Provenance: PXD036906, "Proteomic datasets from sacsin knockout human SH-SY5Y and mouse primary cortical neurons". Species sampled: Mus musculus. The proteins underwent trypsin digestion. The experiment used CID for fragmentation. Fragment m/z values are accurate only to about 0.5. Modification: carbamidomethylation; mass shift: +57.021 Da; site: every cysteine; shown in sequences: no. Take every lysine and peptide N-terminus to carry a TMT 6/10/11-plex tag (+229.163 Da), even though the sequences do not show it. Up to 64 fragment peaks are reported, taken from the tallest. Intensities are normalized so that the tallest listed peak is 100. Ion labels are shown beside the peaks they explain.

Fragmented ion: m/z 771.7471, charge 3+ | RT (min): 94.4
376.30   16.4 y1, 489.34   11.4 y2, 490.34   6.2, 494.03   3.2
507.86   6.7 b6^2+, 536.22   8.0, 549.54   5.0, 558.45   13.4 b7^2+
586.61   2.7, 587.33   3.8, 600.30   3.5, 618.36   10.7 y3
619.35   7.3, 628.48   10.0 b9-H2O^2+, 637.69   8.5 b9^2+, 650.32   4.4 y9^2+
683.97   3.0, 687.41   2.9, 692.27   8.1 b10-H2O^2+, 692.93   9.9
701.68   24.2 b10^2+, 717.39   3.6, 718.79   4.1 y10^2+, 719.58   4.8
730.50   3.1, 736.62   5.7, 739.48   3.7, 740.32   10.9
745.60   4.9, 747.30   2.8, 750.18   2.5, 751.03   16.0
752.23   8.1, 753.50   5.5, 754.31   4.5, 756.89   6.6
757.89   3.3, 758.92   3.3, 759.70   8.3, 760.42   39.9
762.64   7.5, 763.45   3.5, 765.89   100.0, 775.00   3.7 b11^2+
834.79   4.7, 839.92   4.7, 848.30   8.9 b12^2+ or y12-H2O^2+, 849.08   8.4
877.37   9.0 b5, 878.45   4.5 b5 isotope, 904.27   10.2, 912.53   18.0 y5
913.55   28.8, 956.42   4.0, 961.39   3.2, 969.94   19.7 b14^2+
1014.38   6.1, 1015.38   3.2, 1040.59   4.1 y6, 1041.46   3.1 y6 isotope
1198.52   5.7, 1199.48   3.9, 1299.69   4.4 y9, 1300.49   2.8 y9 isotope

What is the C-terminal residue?
Lysine, K.

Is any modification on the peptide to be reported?
No, nothing to report.

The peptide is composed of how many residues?
The peptide is 15 residues long.

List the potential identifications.
ELQYNHTGTQFFEIK
Assignment confidence: high

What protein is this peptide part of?
Tubulinyl-Tyr carboxypeptidase 1 (Vash1, Q8C1W1), residues 141 to 155.

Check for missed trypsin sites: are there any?
No.

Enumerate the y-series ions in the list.
y1, y2, y3, y5, y6, y9 and y10.